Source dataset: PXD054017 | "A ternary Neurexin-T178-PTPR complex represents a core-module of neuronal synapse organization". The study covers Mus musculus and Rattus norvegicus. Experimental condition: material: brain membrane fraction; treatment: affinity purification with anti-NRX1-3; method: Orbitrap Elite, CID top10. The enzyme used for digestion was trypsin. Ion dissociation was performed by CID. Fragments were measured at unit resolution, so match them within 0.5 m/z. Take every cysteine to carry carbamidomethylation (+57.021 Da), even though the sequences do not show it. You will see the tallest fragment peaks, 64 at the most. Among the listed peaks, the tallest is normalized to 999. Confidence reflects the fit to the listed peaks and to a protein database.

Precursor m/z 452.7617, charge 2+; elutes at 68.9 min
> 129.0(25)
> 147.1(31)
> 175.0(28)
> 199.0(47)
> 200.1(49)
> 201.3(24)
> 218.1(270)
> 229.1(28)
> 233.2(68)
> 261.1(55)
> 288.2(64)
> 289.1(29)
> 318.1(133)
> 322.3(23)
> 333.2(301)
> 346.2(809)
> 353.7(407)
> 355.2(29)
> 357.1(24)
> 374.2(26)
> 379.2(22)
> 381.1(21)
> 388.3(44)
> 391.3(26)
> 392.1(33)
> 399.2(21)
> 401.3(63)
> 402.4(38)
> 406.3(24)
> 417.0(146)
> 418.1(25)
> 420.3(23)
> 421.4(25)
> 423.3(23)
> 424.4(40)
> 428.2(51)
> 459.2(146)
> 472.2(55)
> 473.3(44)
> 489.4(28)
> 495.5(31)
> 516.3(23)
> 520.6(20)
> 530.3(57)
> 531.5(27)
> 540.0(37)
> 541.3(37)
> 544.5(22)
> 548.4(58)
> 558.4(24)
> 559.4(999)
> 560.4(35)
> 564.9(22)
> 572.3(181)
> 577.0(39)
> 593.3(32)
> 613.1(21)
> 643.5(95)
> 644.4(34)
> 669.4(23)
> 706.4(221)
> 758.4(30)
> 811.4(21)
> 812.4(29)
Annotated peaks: y1 +K = 147.1, y2 +A = 218.1, y3 +D = 333.2, y5 +II = 559.4, y6 +F = 706.4, y6^2 = 353.7, b2 +[Formyl]-GL = 199.0, b3 +F = 346.2, b4 +I = 459.2, b5 +I = 572.3, b7 +DA = 758.4, y2-H2O = 200.1, y4-H2O = 428.2, y5-H2O = 541.3, b6-H2O = 669.4, a3 = 318.1, y5 13C = 560.4
Sequence: [Formyl]-GLFIIDAK
Probability: 90%
Monoisotopic mass: 903.5066 Da | Error: +2.5 ppm | Share of listed intensity explained: 69% | Bonds covered: 6 of 7 | Neutral mass: 903.509 Da